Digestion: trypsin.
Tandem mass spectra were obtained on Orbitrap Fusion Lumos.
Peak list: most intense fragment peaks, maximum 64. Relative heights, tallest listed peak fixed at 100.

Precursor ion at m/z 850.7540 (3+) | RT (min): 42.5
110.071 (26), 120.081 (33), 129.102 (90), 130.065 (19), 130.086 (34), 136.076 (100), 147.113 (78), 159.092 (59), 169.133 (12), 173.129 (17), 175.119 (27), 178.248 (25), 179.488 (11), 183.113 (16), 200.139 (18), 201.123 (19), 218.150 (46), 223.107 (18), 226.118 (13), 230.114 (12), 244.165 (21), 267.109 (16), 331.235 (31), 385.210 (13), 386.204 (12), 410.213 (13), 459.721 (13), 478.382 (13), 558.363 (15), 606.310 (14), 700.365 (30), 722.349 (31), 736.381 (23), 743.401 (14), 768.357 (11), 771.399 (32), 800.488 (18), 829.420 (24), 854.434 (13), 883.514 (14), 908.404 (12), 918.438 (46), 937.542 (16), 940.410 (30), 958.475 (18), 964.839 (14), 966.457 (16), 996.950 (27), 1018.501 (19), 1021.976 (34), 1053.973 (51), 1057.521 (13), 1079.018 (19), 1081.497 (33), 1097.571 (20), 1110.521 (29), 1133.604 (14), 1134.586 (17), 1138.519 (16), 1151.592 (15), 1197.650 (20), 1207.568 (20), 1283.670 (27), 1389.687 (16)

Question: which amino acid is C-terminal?
It is lysine (K).

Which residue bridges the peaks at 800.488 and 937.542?
Between the peaks lies a gap of 137.054, matching histidine (H), for which the residue mass is 137.059.

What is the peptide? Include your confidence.
TRAEIEAM[Oxidation]YWSVC[Carbamidomethyl]HEINILAK
P(correct): 99%
Lower-ranked matches: none

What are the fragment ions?
y1 147.11, y2 218.15, y3 331.24, y5 558.36, y7 800.49, y8 937.54, y9 1097.57, y11 1283.67, b6 700.37, b7 771.40, b7 2+ 386.20, b8 918.44, b8 2+ 459.72, b9 1081.50, b15 2+ 940.41, b16 2+ 996.95, b17 2+ 1053.97, b18 2+ 1110.52, y1-H2O 129.10, y1-NH3 130.09, y2-H2O 200.14, y2-NH3 201.12, b8-CH4SO 854.43, b12-CH4SO 1389.69, a7 743.40, precursor-CH4SO 3+ 829.42, int HE 267.11, Imm-H 110.07, Imm-Y 136.08, Imm-W 159.09

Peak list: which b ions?
b6, b7, b8, b9, b15, b16, b17 and b18.

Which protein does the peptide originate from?
Biosynthetic arginine decarboxylase (speA, A0A246EVF7), residues 416 to 436.

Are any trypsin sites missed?
Missed cleavages: 1; C-terminal to R2.